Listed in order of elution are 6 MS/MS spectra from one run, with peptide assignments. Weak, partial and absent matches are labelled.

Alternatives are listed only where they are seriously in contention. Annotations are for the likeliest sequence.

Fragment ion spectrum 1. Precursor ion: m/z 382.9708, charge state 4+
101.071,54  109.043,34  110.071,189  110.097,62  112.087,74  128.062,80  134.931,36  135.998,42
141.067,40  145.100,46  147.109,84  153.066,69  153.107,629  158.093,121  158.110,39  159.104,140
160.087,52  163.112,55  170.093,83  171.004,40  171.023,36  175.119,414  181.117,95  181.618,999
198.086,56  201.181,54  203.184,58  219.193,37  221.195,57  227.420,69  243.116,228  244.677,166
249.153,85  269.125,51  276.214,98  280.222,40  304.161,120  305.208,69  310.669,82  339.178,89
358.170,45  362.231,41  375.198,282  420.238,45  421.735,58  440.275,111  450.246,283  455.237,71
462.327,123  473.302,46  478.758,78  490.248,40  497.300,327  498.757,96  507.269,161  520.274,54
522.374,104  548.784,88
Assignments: nothing assigned
Possible sequences: unassigned
Measured neutral mass: 1527.854 Da

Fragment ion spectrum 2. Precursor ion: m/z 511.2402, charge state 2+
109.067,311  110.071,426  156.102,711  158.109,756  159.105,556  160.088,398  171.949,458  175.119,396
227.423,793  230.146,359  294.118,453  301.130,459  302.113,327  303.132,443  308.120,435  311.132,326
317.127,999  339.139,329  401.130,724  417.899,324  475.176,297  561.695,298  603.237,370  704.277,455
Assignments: nothing assigned
Possible sequences: unidentified
Measured neutral mass: 1020.466 Da

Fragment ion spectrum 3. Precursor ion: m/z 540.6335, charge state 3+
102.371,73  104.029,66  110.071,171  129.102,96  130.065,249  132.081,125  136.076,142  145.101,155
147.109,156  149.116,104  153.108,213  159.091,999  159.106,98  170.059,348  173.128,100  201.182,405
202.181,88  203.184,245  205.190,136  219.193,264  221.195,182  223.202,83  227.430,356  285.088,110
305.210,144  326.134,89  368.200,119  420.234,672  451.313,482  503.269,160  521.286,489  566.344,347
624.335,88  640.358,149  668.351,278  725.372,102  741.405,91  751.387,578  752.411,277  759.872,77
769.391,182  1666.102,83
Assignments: Imm-W = 159.091 | intact tag = 305.210 | y3-NH3^2+ = 368.200 | b1 = 420.234 | y1 = 451.313 | b2-H2O = 503.269 | b2 = 521.286 | y2 = 566.344 | a3 = 640.358 | b3 = 668.351 | b4-H2O = 751.387 | y3 = 752.411 | b4 = 769.391
Possible sequences:
* (+304.21)-DTFTVWDK(+304.21), 98%
Bonds covered: 7 of 7; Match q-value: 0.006; Measured neutral mass: 1618.879 Da

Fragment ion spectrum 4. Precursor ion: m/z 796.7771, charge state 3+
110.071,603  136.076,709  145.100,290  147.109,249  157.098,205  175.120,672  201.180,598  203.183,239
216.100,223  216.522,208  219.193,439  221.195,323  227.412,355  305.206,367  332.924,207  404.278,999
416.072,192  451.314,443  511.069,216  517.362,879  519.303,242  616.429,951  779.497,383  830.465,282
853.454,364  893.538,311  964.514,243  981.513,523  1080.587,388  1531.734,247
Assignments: Imm-H = 110.071 | Imm-Y = 136.076 | y1 = 175.120 | internal NT = 216.100 | b1 = 404.278 | b2 = 517.362 | b3 = 616.429 | b4 = 779.497 | y7 = 853.454 | b5 = 893.538 | y8 = 981.513 | y9 = 1080.587
Possible sequences:
* (+304.21)-VLVYNNTSIVQDEILAHR, 98%
Bonds covered: 9 of 17; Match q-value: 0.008; Measured neutral mass: 2387.309 Da

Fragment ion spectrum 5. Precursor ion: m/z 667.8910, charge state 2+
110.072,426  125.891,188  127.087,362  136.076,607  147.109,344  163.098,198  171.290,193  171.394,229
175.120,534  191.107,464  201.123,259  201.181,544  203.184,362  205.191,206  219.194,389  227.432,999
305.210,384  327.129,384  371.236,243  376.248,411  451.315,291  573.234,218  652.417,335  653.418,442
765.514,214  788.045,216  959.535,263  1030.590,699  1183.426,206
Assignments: nothing assigned
Possible sequences: unassigned
Measured neutral mass: 1333.767 Da

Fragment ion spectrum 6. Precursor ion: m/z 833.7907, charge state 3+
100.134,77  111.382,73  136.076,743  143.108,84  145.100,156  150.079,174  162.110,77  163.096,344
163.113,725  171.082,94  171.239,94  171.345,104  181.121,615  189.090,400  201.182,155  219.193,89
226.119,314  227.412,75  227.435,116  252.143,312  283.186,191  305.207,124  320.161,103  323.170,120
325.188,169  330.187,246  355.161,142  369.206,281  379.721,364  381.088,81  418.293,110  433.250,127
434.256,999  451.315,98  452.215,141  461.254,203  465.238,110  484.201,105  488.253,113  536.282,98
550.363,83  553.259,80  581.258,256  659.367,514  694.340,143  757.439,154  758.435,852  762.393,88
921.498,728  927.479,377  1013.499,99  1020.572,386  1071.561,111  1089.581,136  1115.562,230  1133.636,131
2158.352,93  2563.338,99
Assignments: nothing assigned
Possible sequences: no peptide assigned
Measured neutral mass: 2498.350 Da

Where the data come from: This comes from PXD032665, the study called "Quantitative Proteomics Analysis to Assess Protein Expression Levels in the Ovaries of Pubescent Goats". Organism: Capra hircus. Proteolysis: trypsin. Spectra from Q Exactive HF.